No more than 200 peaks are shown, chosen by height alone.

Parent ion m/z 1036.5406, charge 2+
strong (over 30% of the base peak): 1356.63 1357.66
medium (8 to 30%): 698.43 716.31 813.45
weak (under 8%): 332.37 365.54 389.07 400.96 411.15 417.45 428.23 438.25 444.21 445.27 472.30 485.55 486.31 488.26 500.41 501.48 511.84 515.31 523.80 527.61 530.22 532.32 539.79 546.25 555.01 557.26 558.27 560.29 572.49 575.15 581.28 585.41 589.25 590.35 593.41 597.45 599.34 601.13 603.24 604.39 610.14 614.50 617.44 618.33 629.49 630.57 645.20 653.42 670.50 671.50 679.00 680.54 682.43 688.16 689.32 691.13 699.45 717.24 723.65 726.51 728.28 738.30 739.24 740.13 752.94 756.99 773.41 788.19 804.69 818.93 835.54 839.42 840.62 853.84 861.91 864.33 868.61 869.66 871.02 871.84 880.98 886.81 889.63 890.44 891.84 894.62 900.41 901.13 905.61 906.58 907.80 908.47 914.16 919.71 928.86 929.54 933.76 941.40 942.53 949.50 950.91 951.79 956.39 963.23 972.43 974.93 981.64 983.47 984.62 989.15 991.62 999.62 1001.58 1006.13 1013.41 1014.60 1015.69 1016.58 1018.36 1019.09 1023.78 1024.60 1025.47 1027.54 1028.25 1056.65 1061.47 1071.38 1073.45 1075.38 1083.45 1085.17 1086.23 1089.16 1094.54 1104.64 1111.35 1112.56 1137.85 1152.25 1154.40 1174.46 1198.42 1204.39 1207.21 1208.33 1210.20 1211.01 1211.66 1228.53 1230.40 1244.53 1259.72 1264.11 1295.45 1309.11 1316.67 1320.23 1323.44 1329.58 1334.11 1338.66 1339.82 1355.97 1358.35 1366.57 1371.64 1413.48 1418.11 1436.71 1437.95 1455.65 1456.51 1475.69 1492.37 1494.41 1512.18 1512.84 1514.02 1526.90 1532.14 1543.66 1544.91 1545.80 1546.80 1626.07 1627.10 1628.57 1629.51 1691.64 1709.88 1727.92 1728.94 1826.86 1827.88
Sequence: FLADLGVPFEDEGTHVVVK
Chance of being right: 0.99
Mods: none
Theoretical neutral mass: 2071.0626 Da
Mass error: +1.9 ppm
Explained intensity: 58%
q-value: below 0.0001
Residues the ladder does not order: F1-L2, A3-L5, E12-V16, V17-K19
Annotated peaks:
y8 868.61
y9 983.47
y10 1112.56
y12 1356.63
y12++ 679.00
y13 1455.65
y14 1512.84
y14++ 756.99
y17++ 906.58
b6 617.44
b7 716.31
b8 813.45
b16 1727.92
y12-H2O 1338.66
b7-H2O 698.43
b6 isotope 618.33
b7-H2O isotope 699.45
b7 isotope 717.24
y8 isotope 869.66
y9 isotope 984.62
y12-H2O isotope 1339.82
y12 isotope 1357.66
y13 isotope 1456.51
y14 isotope 1514.02
b16 isotope 1728.94

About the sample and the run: The sample comes from Verticillium longisporum. Recorded for this sample: strain: Vl43; material: culture supernatant (exoproteome); medium: simulated xylem medium; time: 4 days in test medium after 4 days pre-culture. Cleavage enzyme: trypsin. Spectra were acquired by CID fragmentation; the instrument was LTQ Orbitrap Velos. Fragment m/z values are accurate only to about 0.5.